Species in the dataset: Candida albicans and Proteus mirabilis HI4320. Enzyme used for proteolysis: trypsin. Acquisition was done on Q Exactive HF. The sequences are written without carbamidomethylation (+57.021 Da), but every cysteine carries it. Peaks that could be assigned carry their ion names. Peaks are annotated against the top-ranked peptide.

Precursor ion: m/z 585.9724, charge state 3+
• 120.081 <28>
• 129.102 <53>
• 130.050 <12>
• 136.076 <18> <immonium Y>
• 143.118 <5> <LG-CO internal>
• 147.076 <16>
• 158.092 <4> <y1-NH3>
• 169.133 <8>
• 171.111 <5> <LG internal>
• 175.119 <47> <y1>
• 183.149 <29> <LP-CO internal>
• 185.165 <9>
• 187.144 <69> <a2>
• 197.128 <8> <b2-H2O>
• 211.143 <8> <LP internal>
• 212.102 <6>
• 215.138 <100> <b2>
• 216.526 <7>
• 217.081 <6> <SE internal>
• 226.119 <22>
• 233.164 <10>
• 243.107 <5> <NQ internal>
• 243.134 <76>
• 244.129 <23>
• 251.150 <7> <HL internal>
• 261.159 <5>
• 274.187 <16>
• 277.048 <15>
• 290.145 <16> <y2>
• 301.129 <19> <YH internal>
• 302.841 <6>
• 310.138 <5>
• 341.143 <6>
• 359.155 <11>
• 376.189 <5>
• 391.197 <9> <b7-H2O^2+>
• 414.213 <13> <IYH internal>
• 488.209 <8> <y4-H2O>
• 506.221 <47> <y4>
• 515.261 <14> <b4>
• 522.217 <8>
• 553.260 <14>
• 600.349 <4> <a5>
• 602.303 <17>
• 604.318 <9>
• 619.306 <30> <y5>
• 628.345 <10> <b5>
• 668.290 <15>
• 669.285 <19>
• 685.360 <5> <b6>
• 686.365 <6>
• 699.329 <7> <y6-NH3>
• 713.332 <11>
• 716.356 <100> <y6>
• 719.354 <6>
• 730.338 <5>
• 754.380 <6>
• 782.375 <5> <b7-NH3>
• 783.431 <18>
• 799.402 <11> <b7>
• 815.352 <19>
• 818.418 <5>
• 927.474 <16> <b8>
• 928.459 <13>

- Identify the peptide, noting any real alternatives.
  TIYHLGNQLPISEDR
Confidence: very high

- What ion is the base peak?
  m/z 716.356 = y6; the last 6 residues (PISEDR), charge 1+.

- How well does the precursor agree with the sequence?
  Compared with the calculated m/z (585.9723), the error amounts to +0.1 ppm.

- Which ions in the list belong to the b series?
  b2, b4, b5, b6, b7 and b8.

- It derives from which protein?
  Nitroreductase domain-containing protein (PMI0048, B4F2Y4, Proteus mirabilis), residues 14 to 28.